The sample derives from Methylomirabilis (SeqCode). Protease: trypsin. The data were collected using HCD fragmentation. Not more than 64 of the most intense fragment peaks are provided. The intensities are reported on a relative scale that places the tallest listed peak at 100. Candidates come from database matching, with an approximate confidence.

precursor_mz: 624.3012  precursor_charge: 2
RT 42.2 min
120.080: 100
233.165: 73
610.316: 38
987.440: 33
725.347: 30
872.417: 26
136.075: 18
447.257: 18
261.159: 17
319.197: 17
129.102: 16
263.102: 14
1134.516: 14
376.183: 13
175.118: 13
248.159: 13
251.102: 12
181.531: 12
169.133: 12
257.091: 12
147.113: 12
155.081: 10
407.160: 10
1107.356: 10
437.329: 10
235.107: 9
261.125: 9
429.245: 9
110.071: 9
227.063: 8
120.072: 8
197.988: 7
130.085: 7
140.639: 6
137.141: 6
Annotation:
y1 +K	147.113
y2 +T	248.159
y3 +A	319.197
y4 +Q	447.257
y5 +Y	610.316
y6 +N[Deamidated]	725.347
y7 +F	872.417
y8 +D	987.440
y9 +F	1134.516
b2 +IF	261.159
b3 +D	376.183
y1-H2O	129.102
y1-NH3	130.085
y4-H2O	429.245
a2	233.165
int(FD-CO)	235.107
int(FD)	263.102
imm(F)	120.080
imm(Y)	136.075
Match: IFDFN[Deamidated]YQATK
P(correct): 99%
Lower-ranked matches: none found
PTMs: deamidation on N5
Theoretical neutral mass: 1246.5870 Da
Intensity explained: 76%
Precursor neutral mass: 1246.588 Da